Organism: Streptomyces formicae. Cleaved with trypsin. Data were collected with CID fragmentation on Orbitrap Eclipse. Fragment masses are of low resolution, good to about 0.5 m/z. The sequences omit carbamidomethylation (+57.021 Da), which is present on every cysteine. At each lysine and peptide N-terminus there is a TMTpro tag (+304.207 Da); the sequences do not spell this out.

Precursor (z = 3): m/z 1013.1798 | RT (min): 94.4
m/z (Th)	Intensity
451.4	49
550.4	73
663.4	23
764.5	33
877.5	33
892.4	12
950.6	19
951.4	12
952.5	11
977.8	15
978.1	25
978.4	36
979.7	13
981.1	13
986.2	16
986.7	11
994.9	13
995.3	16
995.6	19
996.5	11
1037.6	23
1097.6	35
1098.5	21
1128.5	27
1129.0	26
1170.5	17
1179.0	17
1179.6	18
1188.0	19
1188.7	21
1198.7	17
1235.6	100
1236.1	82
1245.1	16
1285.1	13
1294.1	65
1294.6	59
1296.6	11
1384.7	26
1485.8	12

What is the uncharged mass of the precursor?
Multiplying (m/z − 1.00728) by 3 gives a neutral mass of 3036.518 Da.

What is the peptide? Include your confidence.
* DDQTLGYTWTGDDEVSWTLVK: confident, 99%

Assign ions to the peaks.
y1+ = 451.4; y2+ = 550.4; b3+ = 663.4; b4+ = 764.5; b5+ = 877.5; y5+ = 950.6; b14++ = 951.4; y6+ = 1037.6; b7+ = 1097.6; b7+ iso1 = 1098.5; b17-H2O++ or y17-H2O++ = 1128.5; b18++ or y18++ = 1188.0; b8+ = 1198.7; b19-H2O++ = 1235.6; b20-H2O++ = 1285.1; b20++ = 1294.1; b9+ = 1384.7; b10+ = 1485.8

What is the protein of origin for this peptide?
Coenzyme Q-binding protein COQ10 START domain-containing protein (KY5_2114c, A0A291Q698), residues 63 to 83.

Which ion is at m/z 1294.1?
m/z 1294.1 is assigned as b20++, that is, the first 20 residues (DDQTLGYTWTGDDEVSWTLV), charge 2+.